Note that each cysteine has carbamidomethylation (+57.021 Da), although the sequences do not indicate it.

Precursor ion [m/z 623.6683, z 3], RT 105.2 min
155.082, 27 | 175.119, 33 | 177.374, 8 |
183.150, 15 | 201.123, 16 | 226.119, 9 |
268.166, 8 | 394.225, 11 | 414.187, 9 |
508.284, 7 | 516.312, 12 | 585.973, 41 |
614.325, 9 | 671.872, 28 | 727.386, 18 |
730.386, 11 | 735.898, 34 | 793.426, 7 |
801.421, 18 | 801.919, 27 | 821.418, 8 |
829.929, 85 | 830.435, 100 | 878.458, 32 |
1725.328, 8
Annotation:
- y1 +R, 175.119
- y4 +LVE, 516.312
- y6(2+) +RD, 394.225
- y8(2+) +LD, 508.284
- y11(2+) +VVE, 671.872
- y12(2+) +Q, 735.898
- y13(2+) +M, 801.421
- y14(2+) +G, 829.929
- y15(2+) +P, 878.458
- y15(3+), 585.973
- b3 +LPG, 268.166
- y5-NH3, 614.325
- y12-NH3(2+), 727.386
- y14-NH3(2+), 821.418
- a2, 183.150
- PG internal, 155.082
- y13(2+) M+1, 801.919
- y14(2+) M+1, 830.435
Peptide call: LPGMQVVELDRDLVER - firm
Chemical formula: C80H137N23O26S
Monoisotopic mass: 1867.9826 Da
Error: +0.3 ppm
Bonds covered: 9 of 15
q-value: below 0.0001
Taxon: Cupriavidus metallidurans
Order not fixed by the main ion series: V6-E8, L9-D10, R11-D12, L13-E15

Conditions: Source species: Cupriavidus metallidurans CH34. Recorded for this sample: medium: Tris-buffered mineral salt medium with sodium gluconate. The proteins had been digested by trypsin. The mass spectrometer used was Orbitrap Exploris 480, with HCD as the fragmentation method.